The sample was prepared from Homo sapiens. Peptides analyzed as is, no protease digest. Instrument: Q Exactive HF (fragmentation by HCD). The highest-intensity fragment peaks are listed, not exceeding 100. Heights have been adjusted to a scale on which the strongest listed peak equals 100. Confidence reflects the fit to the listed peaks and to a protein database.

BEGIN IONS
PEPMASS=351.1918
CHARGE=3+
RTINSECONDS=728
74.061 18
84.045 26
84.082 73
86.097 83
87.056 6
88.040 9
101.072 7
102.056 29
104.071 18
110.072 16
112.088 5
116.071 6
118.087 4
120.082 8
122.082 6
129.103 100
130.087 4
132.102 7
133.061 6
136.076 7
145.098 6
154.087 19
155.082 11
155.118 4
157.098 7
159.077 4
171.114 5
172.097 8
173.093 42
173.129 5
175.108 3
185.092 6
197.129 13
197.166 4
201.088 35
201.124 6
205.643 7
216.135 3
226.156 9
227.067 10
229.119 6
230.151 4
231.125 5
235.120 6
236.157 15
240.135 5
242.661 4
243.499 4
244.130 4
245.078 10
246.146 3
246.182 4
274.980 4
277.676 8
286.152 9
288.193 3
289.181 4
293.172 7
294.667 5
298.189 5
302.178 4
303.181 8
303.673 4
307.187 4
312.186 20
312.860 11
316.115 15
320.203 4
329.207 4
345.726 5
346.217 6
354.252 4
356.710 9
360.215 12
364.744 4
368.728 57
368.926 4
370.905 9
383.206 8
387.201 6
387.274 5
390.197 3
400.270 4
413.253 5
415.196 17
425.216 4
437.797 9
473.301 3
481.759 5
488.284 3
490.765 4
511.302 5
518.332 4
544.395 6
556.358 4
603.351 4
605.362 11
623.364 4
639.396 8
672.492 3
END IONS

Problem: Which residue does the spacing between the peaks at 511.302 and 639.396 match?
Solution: Observed 128.094, residue mass 128.095, matched to lysine (K).

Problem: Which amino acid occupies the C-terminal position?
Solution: Leucine or isoleucine [L/I].

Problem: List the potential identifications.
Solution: AEDPKKHNL (prob. 0.99)

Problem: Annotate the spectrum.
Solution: y1 +L = 132.102, y2 +N = 246.146, y3 +H = 383.206, y4 +K = 511.302, y5 +K = 639.396, y5++ = 320.203, y6++ +P = 368.728, y8++ +ED = 490.765, b2 +AE = 201.088, b3 +D = 316.115, y2-NH3 = 229.119, y6-NH3++ = 360.215, y8-H2O++ = 481.759, a2 = 173.093, int PKK = 354.252, immonium E-H2O = 84.045, immonium K-NH3 = 84.082, immonium L/I = 86.097, immonium N = 87.056, immonium D = 88.040, immonium E = 102.056, immonium H = 110.072